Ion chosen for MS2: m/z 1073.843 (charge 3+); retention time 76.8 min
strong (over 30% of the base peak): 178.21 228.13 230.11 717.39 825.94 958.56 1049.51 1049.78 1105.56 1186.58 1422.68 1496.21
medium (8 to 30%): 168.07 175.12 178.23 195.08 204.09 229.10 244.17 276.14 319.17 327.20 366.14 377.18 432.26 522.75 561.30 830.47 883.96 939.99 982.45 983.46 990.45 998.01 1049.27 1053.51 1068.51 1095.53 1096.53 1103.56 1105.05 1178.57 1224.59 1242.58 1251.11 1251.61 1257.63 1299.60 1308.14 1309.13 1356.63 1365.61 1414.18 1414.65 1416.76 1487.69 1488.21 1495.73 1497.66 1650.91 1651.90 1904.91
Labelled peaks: 175.12 -> y(1) +R; 319.17 -> y(3) +SG; 432.26 -> y(4) +L; 561.30 -> y(5) +E; 717.39 -> y(7) +GV; 830.47 -> y(8) +I; 958.56 -> y(9) +K; 1416.76 -> y(13); 1650.91 -> y(15) +AY; 825.94 -> y(15)++; 939.99 -> y(17)++ +LD; 1105.05 -> y(20)++ +SQD; 1186.58 -> y(21)++ +Y; 1251.11 -> y(22)++ +E; 1308.14 -> y(23)++ +N; 1495.73 -> y(26)++ +FNN; 230.11 -> b(2) +TQ; 377.18 -> b(3) +F; 1096.53 -> y(20)-NH3++; 1242.58 -> y(22)-NH3++; 1299.60 -> y(23)-NH3++; 1356.63 -> y(24)-NH3++; 1105.56 -> y(20)++ isotope; 1251.61 -> y(22)++ isotope
Putative peptide: TQFNNNEYSQDLDAYNTKDKIGVELSGR [firm]
Theoretical neutral mass: 3218.5116 Da | Intensity explained: 45% | Bonds covered: 16 of 27 | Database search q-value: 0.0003 | Neutral mass: 3218.507 Da | Residues whose order the peaks leave open: T1-Q2, S9-D11, L12-D13, A14-Y15, N16-D19, G22-V23, S26-G27

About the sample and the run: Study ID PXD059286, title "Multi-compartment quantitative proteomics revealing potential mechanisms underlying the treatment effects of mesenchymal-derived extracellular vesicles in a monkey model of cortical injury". Species: Macaca mulatta. The sample: material: depleted plasma; health: cortical injury of primary motor cortex; time: 14 days after injury (before second infusion). Protease for the digest: trypsin. MS2 spectra: HCD, acquired on Orbitrap Fusion Lumos.